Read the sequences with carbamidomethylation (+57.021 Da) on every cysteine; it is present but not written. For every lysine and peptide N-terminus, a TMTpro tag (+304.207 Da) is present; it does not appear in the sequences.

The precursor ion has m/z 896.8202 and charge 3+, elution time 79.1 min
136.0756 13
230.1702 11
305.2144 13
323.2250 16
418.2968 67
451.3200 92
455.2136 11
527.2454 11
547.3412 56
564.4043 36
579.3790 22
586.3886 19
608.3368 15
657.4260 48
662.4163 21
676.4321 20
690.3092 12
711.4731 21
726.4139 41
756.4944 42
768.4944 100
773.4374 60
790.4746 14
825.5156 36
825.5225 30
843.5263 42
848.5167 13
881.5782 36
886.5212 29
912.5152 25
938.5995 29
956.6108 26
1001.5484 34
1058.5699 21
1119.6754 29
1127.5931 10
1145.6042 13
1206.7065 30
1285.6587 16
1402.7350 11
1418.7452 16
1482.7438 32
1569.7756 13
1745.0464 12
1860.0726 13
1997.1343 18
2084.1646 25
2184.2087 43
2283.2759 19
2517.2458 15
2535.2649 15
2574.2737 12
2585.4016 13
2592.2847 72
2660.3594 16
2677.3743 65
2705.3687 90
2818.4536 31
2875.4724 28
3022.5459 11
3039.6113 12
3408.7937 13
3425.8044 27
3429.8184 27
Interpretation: LPAAVSLYSPTDEQSVM[+15.9949]QK
Match confidence: very strong
Chemical formula: C106[13C]14H196N24[15N]4O38S
Theoretical neutral mass: 2687.4337 Da
Mass error: +1.9 ppm
Matched intensity: 37%
Source protein: Protein piccolo (Pclo, Q9JKS6)
Residues: 1833-1851
Organism: Rattus norvegicus
Neutral mass: 2687.439 Da
Order not fixed by the main ion series: P2-A3, P10-Q14, S15-V16
Fragment matches: [(451.3200, "y1"), (579.3790, "y2"), (726.4139, "y3"), (912.5152, "y5"), (1482.7438, "y10"), (1569.7756, "y11"), (418.2968, "b1"), (586.3886, "b3"), (657.4260, "b4"), (756.4944, "b5"), (843.5263, "b6"), (956.6108, "b7"), (1119.6754, "b8"), (1206.7065, "b9"), (662.4163, "y3-CH4SO"), (848.5167, "y5-CH4SO"), (1418.7452, "y10-CH4SO"), (825.5156, "b6-H2O"), (938.5995, "b7-H2O"), (136.0756, "imm(Y)"), (305.2144, "tag ion")]

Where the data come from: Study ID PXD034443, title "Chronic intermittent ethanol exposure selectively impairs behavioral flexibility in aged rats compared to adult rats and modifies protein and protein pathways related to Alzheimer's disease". The sample derives from Rattus norvegicus. Sample conditions: material: hippocampus; time: aged (70 weeks old at start); tmt mix: ethanol gavage and water gavage rats; fraction: 8. The digesting enzyme was trypsin. These spectra were measured on Q Exactive HF.